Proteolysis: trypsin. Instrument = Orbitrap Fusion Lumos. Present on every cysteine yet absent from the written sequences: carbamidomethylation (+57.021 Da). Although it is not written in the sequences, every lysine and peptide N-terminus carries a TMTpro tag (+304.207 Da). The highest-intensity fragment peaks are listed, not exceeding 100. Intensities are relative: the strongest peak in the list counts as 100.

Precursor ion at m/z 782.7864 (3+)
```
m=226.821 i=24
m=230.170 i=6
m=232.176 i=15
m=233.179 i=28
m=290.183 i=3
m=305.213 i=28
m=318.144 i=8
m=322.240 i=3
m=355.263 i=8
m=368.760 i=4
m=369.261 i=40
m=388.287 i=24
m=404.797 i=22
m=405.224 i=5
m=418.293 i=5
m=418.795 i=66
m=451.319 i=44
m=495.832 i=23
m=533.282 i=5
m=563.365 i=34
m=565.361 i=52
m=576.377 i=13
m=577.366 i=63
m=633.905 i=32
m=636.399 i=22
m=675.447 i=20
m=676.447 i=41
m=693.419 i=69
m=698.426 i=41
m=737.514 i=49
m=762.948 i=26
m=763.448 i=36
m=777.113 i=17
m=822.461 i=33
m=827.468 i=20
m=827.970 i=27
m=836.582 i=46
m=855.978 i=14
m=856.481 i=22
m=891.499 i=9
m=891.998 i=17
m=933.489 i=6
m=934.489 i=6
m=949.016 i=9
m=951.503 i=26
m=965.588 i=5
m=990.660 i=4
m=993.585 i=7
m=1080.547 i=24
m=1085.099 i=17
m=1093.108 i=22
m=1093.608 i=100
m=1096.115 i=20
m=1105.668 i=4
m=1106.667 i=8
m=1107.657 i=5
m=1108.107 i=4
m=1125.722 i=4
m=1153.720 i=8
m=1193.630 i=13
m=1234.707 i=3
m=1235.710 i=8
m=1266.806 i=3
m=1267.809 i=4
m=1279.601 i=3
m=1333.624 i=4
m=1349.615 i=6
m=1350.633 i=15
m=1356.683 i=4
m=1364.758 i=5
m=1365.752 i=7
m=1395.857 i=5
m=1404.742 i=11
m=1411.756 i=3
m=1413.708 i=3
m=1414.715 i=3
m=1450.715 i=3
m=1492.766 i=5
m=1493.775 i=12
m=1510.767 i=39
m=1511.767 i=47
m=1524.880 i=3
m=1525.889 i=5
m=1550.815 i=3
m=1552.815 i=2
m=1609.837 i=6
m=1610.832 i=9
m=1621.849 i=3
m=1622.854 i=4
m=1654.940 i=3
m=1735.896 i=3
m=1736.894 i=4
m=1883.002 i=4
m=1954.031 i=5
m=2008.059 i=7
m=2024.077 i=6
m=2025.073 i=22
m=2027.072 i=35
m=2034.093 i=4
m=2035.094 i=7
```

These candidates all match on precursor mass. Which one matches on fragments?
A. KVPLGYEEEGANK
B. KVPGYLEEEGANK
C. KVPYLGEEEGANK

B, KVPGYLEEEGANK.

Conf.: confident
Labelled peaks: whole tag = 305.21, int. PGY = 318.14, b1²⁺ = 369.26, b2²⁺ = 418.80, y1 = 451.32, b4²⁺ = 495.83, y2 = 565.36, b5²⁺ = 577.37, b6²⁺ = 633.91, y3 = 636.40, y4 = 693.42, b7²⁺ = 698.43, b1 = 737.51, b8²⁺ = 762.95, b8²⁺ isotope = 763.45, p-NH3³⁺ = 777.11, y5 = 822.46, b9²⁺ = 827.47, b9²⁺ isotope = 827.97, b2 = 836.58, b10²⁺ = 855.98, b10²⁺ isotope = 856.48, b11²⁺ = 891.50, b11²⁺ isotope = 892.00, y6-H2O = 933.49, y6-H2O isotope = 934.49, y6 = 951.50, b4 = 990.66, y7 = 1080.55, a5 = 1125.72, b5 = 1153.72, y8 = 1193.63, b6 = 1266.81, b6 isotope = 1267.81, y9 = 1356.68, b7 = 1395.86, y10 = 1413.71, y10 isotope = 1414.72, y11-H2O = 1492.77, y11 = 1510.77, y11 isotope = 1511.77, b8 = 1524.88, b8 isotope = 1525.89, y12 = 1609.84, y12 isotope = 1610.83